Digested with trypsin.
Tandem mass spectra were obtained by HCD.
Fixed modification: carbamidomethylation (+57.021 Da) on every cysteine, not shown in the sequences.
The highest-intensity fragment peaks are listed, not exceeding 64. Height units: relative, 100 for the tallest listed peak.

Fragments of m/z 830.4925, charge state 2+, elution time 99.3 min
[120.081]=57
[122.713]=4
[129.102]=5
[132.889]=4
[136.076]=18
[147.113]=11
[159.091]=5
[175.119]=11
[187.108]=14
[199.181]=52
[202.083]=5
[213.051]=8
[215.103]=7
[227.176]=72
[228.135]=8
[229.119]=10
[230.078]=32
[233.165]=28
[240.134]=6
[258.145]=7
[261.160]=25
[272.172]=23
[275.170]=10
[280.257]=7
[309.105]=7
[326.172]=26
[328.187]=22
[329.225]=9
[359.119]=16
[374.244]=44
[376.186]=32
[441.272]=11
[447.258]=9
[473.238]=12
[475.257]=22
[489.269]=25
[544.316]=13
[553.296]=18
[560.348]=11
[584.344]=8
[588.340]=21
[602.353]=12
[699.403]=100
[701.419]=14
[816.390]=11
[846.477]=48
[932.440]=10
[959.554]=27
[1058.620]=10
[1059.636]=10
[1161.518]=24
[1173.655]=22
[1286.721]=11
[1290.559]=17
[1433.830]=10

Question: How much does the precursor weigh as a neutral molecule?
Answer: Neutral mass: 1658.970 Da; formula: (m/z − 1.00728) × 2.

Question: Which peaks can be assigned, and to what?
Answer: y1 147.11 | y2 275.17 | y4 489.27 | y6 699.40 | y7 846.48 | y8 959.55 | y10 1173.66 | y12 1433.83 | b2 227.18 | b3 374.24 | b5 602.35 | b6 701.42 | b9 1058.62 | b11 1286.72 | y1-H2O 129.10 | y2-NH3 258.15 | b5-H2O 584.34 | a2 199.18 | int DV-CO 187.11 | int DV 215.10 | int VQ 228.14 | int LD 229.12 | int LF-CO 233.17 | int LF 261.16 | int PLD 326.17 | int LDV 328.19 | int FLD 376.19 | int LDVL 441.27 | int FPLD 473.24 | int FLDV 475.26 | int PLDVQ 553.30 | Imm-F 120.08

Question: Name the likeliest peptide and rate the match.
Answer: ILFLDVLFPLDVQK (0.99)